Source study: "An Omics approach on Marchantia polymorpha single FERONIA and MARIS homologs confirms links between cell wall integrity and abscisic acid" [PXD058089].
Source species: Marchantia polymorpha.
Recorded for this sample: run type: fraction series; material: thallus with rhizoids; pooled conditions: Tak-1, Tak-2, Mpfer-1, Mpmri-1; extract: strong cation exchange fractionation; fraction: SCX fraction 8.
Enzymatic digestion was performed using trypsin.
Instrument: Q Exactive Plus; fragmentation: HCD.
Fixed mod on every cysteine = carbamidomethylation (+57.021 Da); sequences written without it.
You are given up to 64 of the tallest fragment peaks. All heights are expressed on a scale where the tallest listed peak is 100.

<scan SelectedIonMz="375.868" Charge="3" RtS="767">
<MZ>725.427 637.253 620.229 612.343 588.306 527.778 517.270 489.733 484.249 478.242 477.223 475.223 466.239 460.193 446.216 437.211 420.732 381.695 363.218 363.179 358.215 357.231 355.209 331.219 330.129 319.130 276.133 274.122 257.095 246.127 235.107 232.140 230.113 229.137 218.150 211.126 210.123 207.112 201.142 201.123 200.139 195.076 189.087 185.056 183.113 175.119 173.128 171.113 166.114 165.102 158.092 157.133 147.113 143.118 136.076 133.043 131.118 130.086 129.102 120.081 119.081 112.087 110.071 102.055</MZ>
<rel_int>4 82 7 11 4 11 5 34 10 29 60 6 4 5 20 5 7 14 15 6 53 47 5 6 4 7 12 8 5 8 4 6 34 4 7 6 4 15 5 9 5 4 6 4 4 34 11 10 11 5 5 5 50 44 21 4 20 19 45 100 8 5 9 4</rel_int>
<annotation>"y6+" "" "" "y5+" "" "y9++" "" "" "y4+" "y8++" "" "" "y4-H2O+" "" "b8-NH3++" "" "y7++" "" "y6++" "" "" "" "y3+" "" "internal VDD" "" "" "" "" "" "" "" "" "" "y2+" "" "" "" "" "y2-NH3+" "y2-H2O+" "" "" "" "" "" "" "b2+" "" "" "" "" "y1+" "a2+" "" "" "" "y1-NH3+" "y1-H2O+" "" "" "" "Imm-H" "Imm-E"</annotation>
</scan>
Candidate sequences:
#1 AVDDLKEHAK (confidence 99%)
Mods: none
Theoretical neutral mass: 1124.5826 Da
Explained intensity: 31%
Bonds covered: 9 of 9
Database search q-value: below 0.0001
Protein match: OBG-type G domain-containing protein (AXG93_3612s1110, A0A176WB12)
Residues: 266-275
Organism: Marchantia polymorpha
Residues the ladder does not order: none